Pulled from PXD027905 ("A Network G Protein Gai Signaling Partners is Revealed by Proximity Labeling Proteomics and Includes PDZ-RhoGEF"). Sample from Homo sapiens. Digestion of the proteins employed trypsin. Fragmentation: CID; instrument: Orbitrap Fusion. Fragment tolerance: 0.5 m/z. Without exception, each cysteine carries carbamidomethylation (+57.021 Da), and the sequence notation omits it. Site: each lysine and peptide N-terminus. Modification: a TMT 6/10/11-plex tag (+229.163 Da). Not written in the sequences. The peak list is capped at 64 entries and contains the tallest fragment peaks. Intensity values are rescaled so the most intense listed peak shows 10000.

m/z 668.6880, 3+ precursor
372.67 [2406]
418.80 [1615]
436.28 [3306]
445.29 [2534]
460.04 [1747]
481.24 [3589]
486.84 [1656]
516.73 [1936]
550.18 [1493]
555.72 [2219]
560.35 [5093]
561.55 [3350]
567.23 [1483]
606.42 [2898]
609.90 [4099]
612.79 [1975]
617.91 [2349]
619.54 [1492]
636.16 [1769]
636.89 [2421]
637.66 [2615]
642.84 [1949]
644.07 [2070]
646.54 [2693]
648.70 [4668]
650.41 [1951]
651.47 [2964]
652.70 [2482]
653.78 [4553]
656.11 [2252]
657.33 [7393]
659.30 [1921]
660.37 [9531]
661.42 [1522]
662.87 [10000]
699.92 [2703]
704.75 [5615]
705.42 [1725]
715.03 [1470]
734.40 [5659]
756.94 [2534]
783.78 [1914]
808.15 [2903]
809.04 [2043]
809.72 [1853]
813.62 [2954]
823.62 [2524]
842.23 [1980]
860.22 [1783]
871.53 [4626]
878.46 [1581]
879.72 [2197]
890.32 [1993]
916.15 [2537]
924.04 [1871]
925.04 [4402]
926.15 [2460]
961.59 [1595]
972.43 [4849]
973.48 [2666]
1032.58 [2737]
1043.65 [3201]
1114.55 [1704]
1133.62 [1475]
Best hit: ALSSSSQAATHQNLGFR - 0.99
PTMs: only the fixed ones
Formula: C82[13C]4H139N26[15N]O28
Calculated mass: 2003.0387 Da
Matched intensity: 34%
Assignments: 436.28 -> y7^2, 481.24 -> b8^2, 486.84 -> y8^2, 516.73 -> b9^2, 606.42 -> y5, 636.16 -> b11^2, 662.87 -> precursor-H2O^3, 699.92 -> b12^2 or y13-H2O^2, 734.40 -> y6, 756.94 -> b13^2, 813.62 -> b14^2, 842.23 -> b15^2, 871.53 -> y7, 961.59 -> b8, 972.43 -> y8, 973.48 -> y8 isotope, 1032.58 -> b9, 1043.65 -> y9, 1114.55 -> y10, 1133.62 -> b10